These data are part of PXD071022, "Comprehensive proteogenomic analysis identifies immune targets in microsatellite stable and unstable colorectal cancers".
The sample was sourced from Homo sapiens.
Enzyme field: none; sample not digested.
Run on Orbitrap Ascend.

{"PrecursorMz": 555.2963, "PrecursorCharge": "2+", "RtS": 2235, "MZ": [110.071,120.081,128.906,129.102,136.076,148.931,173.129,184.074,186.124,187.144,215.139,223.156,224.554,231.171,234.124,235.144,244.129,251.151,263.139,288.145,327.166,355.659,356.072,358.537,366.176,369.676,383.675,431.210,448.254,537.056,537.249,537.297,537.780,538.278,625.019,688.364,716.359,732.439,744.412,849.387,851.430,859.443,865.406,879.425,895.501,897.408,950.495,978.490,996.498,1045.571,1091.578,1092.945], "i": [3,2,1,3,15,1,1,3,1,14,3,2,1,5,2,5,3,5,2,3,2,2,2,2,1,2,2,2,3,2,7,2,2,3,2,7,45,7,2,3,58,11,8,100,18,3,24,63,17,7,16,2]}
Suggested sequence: LHDRGHYVL
Confidence in the match: 0.99
Formula: C50H76N16O13
Explained intensity: 73%
Backbone bonds with an ion: 6 of 8
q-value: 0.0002
From protein: AP2-associated protein kinase 1 (AAK1, Q2M2I8)
Position in protein: 184-192
Organism: Homo sapiens
Order taken from the database: R4-H6
Labelled peaks: 110.071 -> immonium H, 136.076 -> immonium Y, 223.156 -> a(2), 231.171 -> y(2), 235.144 -> internal-YV-CO, 251.151 -> b(2), 263.139 -> internal-YV, 366.176 -> b(3), 431.210 -> b(7)-H2O++, 688.364 -> a(6), 716.359 -> b(6), 744.412 -> y(6), 851.430 -> a(7), 859.443 -> y(7), 879.425 -> b(7), 950.495 -> a(8), 978.490 -> b(8), 996.498 -> y(8)